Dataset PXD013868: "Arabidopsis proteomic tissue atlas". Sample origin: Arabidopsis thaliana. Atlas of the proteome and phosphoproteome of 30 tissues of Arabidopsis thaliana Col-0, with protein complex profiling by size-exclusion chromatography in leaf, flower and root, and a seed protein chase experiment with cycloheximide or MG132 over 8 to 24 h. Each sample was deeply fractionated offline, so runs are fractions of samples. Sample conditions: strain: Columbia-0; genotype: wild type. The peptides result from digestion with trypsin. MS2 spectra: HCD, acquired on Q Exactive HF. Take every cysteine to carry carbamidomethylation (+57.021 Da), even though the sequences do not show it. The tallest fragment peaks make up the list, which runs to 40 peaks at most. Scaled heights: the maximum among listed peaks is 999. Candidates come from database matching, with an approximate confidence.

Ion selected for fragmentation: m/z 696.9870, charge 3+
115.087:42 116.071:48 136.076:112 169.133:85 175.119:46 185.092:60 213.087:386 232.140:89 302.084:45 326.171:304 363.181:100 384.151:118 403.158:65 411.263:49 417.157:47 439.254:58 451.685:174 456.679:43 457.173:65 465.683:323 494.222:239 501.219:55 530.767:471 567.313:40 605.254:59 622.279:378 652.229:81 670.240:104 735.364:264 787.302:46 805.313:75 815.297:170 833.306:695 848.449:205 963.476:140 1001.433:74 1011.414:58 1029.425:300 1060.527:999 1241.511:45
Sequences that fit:
#1 ENSHSDYPVPDLLQMMGR (0.99)
Elemental formula: C88H137N25O30S2 | Mass error: -0.6 ppm | Cleavages seen: 12 of 17 | Order not shown by the fragments: E1-D6
Fragment annotation:
115.087 42 n/a
116.071 48 n/a
136.076 112 immonium Y
169.133 85 n/a
175.119 46 y1
185.092 60 internal PD-CO
213.087 386 internal PD
232.140 89 y2
302.084 45 n/a
326.171 304 internal PDL
363.181 100 y3
384.151 118 n/a
403.158 65 n/a
411.263 49 n/a
417.157 47 b7^2
439.254 58 internal PDLL
451.685 174 n/a
456.679 43 b8-H2O^2
457.173 65 b8-NH3^2
465.683 323 b8^2
494.222 239 y4
501.219 55 n/a
530.767 471 y9^2
567.313 40 internal PDLLQ
605.254 59 y5-NH3
622.279 378 y5
652.229 81 b6-H2O
670.240 104 b6
735.364 264 y6
787.302 46 n/a
805.313 75 a7
815.297 170 b7-H2O
833.306 695 b7
848.449 205 y7
963.476 140 y8
1001.433 74 a9
1011.414 58 b9-H2O
1029.425 300 b9
1060.527 999 y9
1241.511 45 b11